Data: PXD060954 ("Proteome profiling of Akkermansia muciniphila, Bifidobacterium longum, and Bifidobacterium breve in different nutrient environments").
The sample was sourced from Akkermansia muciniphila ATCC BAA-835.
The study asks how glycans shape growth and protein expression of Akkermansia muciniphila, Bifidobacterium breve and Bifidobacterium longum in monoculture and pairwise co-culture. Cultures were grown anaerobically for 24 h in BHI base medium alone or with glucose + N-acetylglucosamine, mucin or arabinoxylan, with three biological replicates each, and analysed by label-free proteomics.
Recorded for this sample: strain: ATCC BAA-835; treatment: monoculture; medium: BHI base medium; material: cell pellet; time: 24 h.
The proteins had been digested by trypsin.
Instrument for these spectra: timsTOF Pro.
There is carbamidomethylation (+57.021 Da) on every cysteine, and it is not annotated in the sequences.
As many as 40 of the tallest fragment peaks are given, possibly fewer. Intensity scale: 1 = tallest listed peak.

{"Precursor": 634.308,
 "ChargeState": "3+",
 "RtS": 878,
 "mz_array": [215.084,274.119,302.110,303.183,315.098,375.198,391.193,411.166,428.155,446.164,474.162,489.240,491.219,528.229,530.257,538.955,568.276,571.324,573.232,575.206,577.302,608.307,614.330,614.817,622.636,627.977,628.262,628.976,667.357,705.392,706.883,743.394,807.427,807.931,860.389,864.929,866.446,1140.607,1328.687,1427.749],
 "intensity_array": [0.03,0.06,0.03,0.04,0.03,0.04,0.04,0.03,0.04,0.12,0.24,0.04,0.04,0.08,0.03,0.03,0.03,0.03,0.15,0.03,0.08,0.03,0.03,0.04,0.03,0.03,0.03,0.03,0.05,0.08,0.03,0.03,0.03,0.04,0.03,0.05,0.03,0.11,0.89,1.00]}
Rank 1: DGN(deam)WVTSVRPTTPADQR
Match probability: 98%
Modifications: deamidation on N3; Theoretical neutral mass: 1899.9075 Da; Matched intensity: 75%; Cleavages seen: 9 of 16; Protein match: Lipoprotein (Amuc_0700, B2UQ02); Organism: Akkermansia muciniphila; Order not shown by the fragments: D1-G2, R9-P13, A14-D15, Q16-R17
Identified fragments: {"y2+": 303.183, "y4+": 489.240, "y10+": 1140.607, "y11++": 614.330, "y12+": 1328.687, "y13+": 1427.749, "y14++": 807.427, "y15++": 864.929, "b4+": 474.162, "b5+": 573.232, "b8+": 860.389, "y5-H2O+": 568.276, "y13-H2O++": 705.392, "a4+": 446.164, "y14++ isotope": 807.931}